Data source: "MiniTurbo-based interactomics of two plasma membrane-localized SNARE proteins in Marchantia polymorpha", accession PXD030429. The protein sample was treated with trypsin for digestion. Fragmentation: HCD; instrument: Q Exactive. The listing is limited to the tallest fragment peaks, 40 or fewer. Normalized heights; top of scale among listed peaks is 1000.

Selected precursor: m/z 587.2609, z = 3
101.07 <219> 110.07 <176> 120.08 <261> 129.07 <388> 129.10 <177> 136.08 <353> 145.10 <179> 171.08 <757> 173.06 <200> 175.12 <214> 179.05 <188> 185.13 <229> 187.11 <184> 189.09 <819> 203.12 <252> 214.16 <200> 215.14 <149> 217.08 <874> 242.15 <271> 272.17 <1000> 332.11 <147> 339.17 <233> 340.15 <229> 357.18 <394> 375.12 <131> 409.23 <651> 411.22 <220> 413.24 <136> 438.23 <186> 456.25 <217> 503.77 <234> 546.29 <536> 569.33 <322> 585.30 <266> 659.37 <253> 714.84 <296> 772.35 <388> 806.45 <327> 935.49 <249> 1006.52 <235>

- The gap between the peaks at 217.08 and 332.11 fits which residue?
  Here the gap is 115.03, a match for aspartate (D) with its residue mass of 115.03.

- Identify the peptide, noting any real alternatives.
  TDDGSDYAEFLHHPR
Probability: 99%

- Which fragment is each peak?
  - imm H, 110.07
- imm F, 120.08
- imm Y, 136.08
- internal DG, 173.06
- y1, 175.12
- a2, 189.09
- b2, 217.08
- y2, 272.17
- b3, 332.11
- internal DDGS, 375.12
- y3, 409.23
- y8++, 503.77
- y4, 546.29
- y9++, 585.30
- y5, 659.37
- y12++, 714.84
- y13++, 772.35
- y6, 806.45
- y7, 935.49
- y8, 1006.52

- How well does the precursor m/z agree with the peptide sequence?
  m/z calculated: 587.2605. Resulting error: +0.6 ppm.

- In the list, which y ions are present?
  y1, y2, y3, y4, y5, y6, y7, y8, y9, y12 and y13.